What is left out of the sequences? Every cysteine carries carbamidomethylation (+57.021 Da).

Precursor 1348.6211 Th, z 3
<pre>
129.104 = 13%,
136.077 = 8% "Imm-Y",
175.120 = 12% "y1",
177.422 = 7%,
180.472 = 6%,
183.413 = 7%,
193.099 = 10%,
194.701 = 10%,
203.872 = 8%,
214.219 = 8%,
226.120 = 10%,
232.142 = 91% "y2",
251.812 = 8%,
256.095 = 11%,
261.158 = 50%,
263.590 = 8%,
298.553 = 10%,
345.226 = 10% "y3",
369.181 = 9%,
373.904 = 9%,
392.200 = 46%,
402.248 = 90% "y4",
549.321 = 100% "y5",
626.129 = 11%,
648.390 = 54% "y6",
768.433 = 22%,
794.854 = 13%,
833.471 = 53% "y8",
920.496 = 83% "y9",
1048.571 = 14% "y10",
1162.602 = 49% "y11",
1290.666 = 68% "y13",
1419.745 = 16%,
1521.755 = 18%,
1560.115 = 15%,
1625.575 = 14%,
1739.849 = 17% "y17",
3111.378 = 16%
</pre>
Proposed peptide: IYDTKLGTDKCDNSSM[Oxidation]SLQMGYTQGANQSGQVFGLGR
Confidence: low
Other candidates: IYDTKLGTDKCDNSSMSLQM[Oxidation]GYTQGANQSGQVFGLGR (low)
The peaks do not settle the modification site.
Protein: Calponin-2 (CNN2, Q99439); Position in protein: 230-266; Observed mass: 4042.841 Da

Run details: The material is from Homo sapiens. Dissociation method: HCD.